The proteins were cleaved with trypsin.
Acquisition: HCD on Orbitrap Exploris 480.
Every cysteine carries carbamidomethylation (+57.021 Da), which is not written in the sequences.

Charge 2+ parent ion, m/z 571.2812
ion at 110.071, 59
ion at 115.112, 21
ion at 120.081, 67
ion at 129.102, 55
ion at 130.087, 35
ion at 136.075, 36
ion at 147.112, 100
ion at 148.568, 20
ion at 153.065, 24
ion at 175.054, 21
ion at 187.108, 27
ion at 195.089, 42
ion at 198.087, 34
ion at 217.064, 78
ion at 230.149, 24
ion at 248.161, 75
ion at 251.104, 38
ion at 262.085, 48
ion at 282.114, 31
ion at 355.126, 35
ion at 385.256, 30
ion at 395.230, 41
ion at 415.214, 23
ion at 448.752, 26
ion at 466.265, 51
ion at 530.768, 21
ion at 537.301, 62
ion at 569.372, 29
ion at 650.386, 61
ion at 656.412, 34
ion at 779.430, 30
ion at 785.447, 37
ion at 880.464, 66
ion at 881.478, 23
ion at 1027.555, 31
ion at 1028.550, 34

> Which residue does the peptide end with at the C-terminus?
Lysine, symbol K.

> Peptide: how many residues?
Peptide length = 10 residues.

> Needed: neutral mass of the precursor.
It is 1140.548 Da, since (m/z − 1.00728) × 2 gives that value.

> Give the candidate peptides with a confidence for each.
M[Oxidation]NTELAAFTK
ID confidence: 99%

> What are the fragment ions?
147.112 is y1, 248.161 is y2, 395.230 is y3, 466.265 is y4, 537.301 is y5, 650.386 is y6, 779.430 is y7, 880.464 is y8, 262.085 is b2, 129.102 is y1-H2O, 130.087 is y1-NH3, 230.149 is y2-H2O, 198.087 is b2-CH4SO, 120.081 is imm. F

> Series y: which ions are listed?
y1, y2, y3, y4, y5, y6, y7 and y8.

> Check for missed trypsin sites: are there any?
Count: 0.

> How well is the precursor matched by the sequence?
Referenced to the computed m/z of 571.2815, the error is -0.6 ppm.

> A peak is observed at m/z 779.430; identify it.
m/z 779.430, ion y7, the last 7 residues (ELAAFTK), charge 1+.